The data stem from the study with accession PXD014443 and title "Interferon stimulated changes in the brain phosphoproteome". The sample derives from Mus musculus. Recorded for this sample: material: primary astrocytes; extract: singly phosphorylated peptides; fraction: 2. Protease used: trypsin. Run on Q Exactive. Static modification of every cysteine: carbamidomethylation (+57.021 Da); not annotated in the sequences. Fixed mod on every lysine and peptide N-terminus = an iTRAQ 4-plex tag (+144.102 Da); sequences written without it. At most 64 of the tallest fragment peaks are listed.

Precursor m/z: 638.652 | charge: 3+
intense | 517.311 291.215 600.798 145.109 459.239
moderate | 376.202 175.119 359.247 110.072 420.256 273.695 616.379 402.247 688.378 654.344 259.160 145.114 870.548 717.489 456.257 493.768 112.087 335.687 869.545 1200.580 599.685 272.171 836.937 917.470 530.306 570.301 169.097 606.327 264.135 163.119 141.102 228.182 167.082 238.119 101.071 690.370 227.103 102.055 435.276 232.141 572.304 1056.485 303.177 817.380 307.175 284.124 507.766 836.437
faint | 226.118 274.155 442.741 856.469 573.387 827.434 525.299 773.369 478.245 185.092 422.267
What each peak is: 291.215 y1, 420.256 y2, 517.311 y3, 259.160 y3^2, 616.379 y4, 773.369 y12^2, 232.141 b1, 525.299 b3, 654.344 b4, 376.202 b5^2, 402.247 y2-H2O, 917.470 b7-H3PO4, 459.239 b7-H3PO4^2, 507.766 b8-H3PO4^2, 1200.580 b10-H3PO4, 600.798 b10-H3PO4^2, 141.102 internal-PA-CO, 169.097 internal-PA, 227.103 internal-EP, 284.124 internal-PAD, 102.055 immonium E, 110.072 immonium H, 112.087 immonium R-NH3, 145.109 intact tag
Hits: {"SHREPPS[Phospho]PADVPEK": 0.99}
Chemical formula: C74[13C]6H129N22[15N]2O28P; Monoisotopic mass: 1912.9288 Da; Explained intensity: 57%; Cleavages seen: 9 of 13; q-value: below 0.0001; Species: Mus musculus; Neutral mass: 1912.934 Da; Order taken from the database: P6-D10